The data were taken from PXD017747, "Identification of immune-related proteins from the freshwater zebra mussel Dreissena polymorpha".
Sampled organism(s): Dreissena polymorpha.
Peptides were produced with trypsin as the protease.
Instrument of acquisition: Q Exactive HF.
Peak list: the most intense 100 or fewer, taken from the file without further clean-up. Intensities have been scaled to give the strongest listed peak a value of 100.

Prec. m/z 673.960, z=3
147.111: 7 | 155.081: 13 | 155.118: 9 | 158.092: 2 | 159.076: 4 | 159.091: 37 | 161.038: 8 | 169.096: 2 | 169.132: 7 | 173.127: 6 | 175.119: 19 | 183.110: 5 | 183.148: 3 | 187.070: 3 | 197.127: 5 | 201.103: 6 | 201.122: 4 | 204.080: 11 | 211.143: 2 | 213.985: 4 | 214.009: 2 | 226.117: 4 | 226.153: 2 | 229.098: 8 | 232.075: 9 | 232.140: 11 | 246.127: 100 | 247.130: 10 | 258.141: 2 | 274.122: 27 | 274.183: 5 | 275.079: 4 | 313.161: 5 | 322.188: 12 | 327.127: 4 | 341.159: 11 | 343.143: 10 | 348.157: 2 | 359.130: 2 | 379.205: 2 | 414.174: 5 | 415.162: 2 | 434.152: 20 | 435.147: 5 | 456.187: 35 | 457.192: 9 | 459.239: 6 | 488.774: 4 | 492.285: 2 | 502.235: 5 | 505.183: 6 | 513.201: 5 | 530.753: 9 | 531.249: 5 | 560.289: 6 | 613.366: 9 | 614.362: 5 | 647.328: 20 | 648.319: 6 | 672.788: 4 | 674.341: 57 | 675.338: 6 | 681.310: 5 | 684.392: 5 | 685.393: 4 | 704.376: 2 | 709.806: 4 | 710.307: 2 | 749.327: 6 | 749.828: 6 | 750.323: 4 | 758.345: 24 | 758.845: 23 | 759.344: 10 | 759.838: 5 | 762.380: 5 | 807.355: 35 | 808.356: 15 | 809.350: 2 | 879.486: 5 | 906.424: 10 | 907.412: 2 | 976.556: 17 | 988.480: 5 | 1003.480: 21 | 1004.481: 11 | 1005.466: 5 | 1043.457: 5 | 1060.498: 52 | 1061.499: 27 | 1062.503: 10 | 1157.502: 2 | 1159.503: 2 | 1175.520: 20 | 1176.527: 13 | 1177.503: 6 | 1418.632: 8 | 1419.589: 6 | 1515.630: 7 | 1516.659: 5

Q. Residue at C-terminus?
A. Arginine, i.e. R.

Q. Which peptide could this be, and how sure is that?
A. C[Carbamidomethyl]IC[Carbamidomethyl]APGWDGPVC[Carbamidomethyl]STHFR
Match probability: 99%
Competing matches: none in contention

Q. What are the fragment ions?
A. 155.081 int PG, 158.092 y1-NH3, 159.091 imm W, 169.096 int AP, 169.132 int PV-CO, 175.119 y1, 197.127 int PV, 204.080 int C[Carbamidomethyl]A-CO, 226.117 int APG, 232.075 int C[Carbamidomethyl]A, 246.127 a2, 247.130 a2 isotope, 274.122 b2, 322.188 y2, 341.159 int PGW, 434.152 b3, 456.187 int PGWD, 457.192 int PGWD isotope, 459.239 y3, 502.235 y8++, 505.183 b4, 530.753 y9++, 560.289 y4, 647.328 y5, 681.310 y11++, 709.806 y12++, 710.307 y12++ isotope, 749.327 y13-H2O++, 749.828 y13-H2O++ isotope, 750.323 y13-H2O++ 2nd isotope, 758.345 y13++, 758.845 y13++ isotope, 759.344 y13++ 2nd isotope, 807.355 y6, 808.356 y6 isotope, 906.424 y7, 1003.480 y8, 1004.481 y8 isotope, 1043.457 y9-NH3, 1060.498 y9, 1061.499 y9 isotope, 1062.503 y9 2nd isotope, 1157.502 y10-H2O, 1175.520 y10, 1176.527 y10 isotope, 1418.632 y12

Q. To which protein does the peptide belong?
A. WSC domain-containing protein (DPMN_146492, A0A9D4FAE9), residues 41 to 57.

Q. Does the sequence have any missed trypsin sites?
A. None present.

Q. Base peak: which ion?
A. That's a2 at m/z 246.127, in other words the first 2 residues (CI), charge 1+, minus CO.